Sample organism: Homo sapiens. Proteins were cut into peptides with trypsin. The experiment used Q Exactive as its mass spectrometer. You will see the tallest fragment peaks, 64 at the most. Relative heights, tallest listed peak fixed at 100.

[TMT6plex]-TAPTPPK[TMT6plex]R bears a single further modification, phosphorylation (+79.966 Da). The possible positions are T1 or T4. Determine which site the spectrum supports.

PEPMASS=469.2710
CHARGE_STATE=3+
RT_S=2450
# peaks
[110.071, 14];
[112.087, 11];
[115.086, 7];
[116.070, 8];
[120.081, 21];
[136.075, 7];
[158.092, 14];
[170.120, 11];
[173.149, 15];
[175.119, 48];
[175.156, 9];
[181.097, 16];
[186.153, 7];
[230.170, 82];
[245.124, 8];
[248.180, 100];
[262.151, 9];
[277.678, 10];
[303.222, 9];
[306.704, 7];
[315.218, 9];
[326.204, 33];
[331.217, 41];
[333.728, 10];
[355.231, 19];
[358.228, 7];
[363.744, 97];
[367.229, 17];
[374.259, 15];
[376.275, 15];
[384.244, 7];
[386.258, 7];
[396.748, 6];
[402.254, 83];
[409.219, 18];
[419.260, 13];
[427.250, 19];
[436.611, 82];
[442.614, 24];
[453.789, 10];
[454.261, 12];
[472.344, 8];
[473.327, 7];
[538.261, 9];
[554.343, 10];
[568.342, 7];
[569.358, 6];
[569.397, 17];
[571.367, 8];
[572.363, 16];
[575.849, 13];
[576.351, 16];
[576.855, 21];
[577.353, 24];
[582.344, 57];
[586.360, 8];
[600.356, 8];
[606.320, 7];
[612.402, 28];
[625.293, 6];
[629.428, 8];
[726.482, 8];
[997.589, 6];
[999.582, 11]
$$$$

The ions b1 at 331.217 and b2 at 402.254 fit T4 and not T1. The modification is placed on T4, which gives [TMT6plex]-TAPT[Phospho]PPK[TMT6plex]R.

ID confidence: secure
Peak identities: 112.087: R-NH3 immonium; 158.092: y1-NH3; 175.119: y1; 230.170: intact tag; 303.222: a1; 306.704: y3-NH3^2+; 315.218: y3^2+; 331.217: b1; 355.231: y4-NH3^2+; 363.744: y4^2+; 374.259: a2; 384.244: b2-H2O; 402.254: b2; 436.611: precursor-H3PO4^3+; 453.789: y6-H3PO4^2+; 582.344: b4-H3PO4; 612.402: y3-NH3; 629.428: y3; 726.482: y4